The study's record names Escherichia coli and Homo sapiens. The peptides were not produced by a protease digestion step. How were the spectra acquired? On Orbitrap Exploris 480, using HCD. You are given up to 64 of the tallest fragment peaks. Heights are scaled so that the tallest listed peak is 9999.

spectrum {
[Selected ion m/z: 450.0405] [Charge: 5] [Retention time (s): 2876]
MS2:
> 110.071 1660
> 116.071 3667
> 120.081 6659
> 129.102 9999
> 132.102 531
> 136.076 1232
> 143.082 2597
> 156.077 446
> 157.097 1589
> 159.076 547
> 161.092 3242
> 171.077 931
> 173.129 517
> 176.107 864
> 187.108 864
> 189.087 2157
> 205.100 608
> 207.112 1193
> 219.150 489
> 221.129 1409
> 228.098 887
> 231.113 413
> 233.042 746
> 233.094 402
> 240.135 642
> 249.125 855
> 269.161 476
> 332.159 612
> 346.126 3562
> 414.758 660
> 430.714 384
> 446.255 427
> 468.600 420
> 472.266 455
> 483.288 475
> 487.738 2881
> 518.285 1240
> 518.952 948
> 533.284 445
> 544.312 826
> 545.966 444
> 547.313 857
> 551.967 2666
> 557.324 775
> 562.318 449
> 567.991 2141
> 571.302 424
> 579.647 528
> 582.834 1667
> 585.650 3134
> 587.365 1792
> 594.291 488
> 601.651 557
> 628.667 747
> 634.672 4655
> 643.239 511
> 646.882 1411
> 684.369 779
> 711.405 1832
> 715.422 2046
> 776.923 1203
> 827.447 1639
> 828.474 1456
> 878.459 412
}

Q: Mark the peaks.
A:
ion	m/z
int. GV-CO	129.10
F immonium	120.08
y18+++	634.67
a2	161.09
y17+++	585.65
y16+++	551.97
b2	189.09
y7	715.42
y14++	711.41
y6	587.37
y12++	582.83
H immonium	110.07
y16++	827.45
int. GV	157.10
y13++	646.88
int. FT-CO	221.13
y15+++	518.29
y15++	776.92
b2-H2O	171.08
b3-H2O	228.10
y11++	547.31
int. FT	249.13
y8++	414.76
int. TM-CO	205.10
int. TG	159.08
y9++	483.29
int. FT-H2O	231.11
int. TM	233.09

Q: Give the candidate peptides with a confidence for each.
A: STGVFTTMEKAGAHLQGGAKRV
ID confidence: 0.99

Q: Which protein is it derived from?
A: Glyceraldehyde-3-phosphate dehydrogenase (GAPDH, P04406, Homo sapiens), residues 98 to 119.

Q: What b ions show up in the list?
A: b2.

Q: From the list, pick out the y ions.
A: y6, y7, y8, y9, y11, y12, y13, y14, y15, y16, y17 and y18.

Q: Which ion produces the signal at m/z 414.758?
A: The ion at m/z 414.758 is y8++, corresponding to the last 8 residues (LQGGAKRV), charge 2+.